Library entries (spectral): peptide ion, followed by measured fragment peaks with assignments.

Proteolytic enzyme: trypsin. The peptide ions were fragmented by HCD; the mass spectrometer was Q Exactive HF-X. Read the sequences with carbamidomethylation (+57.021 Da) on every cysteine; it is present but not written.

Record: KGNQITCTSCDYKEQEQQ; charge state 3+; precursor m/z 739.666
101.073 163 Imm-Q
129.104 149
130.052 310 y1-NH3
133.045 112 Imm-C(cam)
136.078 61 Imm-Y
147.079 623 y1
218.429 57
226.122 79
240.101 129
241.085 99
257.129 132 y2-H2O
258.111 167 y2-NH3
275.138 62 y2
283.144 73 b3-NH3
300.925 59
354.183 93
356.191 92
368.202 53
369.145 60
369.197 48
406.722 50
425.222 61
426.224 80
427.226 95
455.258 56
484.245 52
486.739 66 b9-H2O²⁺
523.242 86
525.296 66
526.296 97
540.270 49
541.328 121
583.317 128
595.320 62
622.314 146
623.314 444
625.354 57
639.338 89
640.340 321
642.367 126 b6
651.337 161
675.359 104
677.358 59
693.398 54
694.390 325
704.368 112
705.356 223
711.415 183
721.399 189
722.384 999
789.380 71 y6
802.396 65 b7
843.378 58 b14²⁺
843.866 59
903.443 61 b8
907.401 99 b15²⁺
971.926 91 b16²⁺
972.441 91
990.477 90 b9
998.538 55
1027.454 60
1035.950 72 b17²⁺
1265.537 68 b11
1428.591 88 b12
ID confidence: 0.99

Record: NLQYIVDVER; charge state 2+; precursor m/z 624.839
101.073 359 Imm-Q
120.083 120
129.104 67
136.078 79 Imm-Y
143.120 454
155.120 133
171.115 330
173.131 360
175.121 305 y1
183.116 233
200.142 973 a2
201.126 200 int VE-CO
227.142 54
228.137 352 b2
229.121 60 int VE
242.153 105 int LQ
245.165 65
254.153 401
264.138 60 int QY-CO
272.164 384
288.207 181
292.134 53 int QY
300.940 132
304.166 54 y2
309.185 73
325.227 118
326.231 132
339.171 130 b3-NH3
353.222 147
354.225 147
356.197 429 b3
403.236 218 y3
415.204 54
417.251 79
502.274 269 y8-H2O²⁺
518.260 265 y4
519.300 253
520.310 191
521.306 83
615.351 118
617.334 553 y5
618.365 230
619.378 204
730.418 646 y6
745.427 111
746.435 249
747.435 352
858.459 93
859.463 104
863.382 55
874.475 100
875.478 424 y7-H2O
876.481 857
893.484 999 y7
974.542 74
975.550 262
976.554 324
1003.545 53
1004.515 180 y8-NH3
1021.545 555 y8
1076.597 122
1077.603 298
1144.624 105
1145.610 64
ID confidence: 0.90

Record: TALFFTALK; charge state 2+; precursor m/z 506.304
101.073 121
120.083 196 Imm-F
129.104 86 y1-H2O
130.088 53 y1-NH3
136.078 24
145.099 999 a2
147.115 118 y1
157.136 60 int AL-CO
173.095 783 b2
175.122 28
183.116 24
185.132 46 int AL
200.204 25
201.126 131
212.106 54
217.140 25
229.122 55
231.116 26
233.168 192 int LF-CO
241.157 42
260.201 87 y2
261.164 89 int LF
263.143 289
267.153 26 int FF-CO
268.170 34 b3-H2O
286.181 136 b3
295.150 34 int FF
302.154 69 int FTA-H2O
320.165 59 int FTA
325.192 32
331.239 110 y3
378.187 47 int FFT-H2O
379.239 29
396.198 34 int FFT
405.254 37
415.241 41 b4-H2O
419.210 107
432.288 139 y4
433.244 55
435.761 35
447.262 25 y8-NH3²⁺
449.224 68
467.235 68 int FFTA
487.304 49
532.296 140
546.334 34
552.327 50
561.346 26 y5-H2O
562.312 59 b5-H2O
579.359 386 y5
617.385 30
645.379 65
659.418 25
669.411 25
670.400 27
687.422 25
697.409 37
726.429 535 y6
773.460 31
782.498 55
839.515 442 y7
870.515 34
871.513 34
910.547 63 y8
ID confidence: 0.99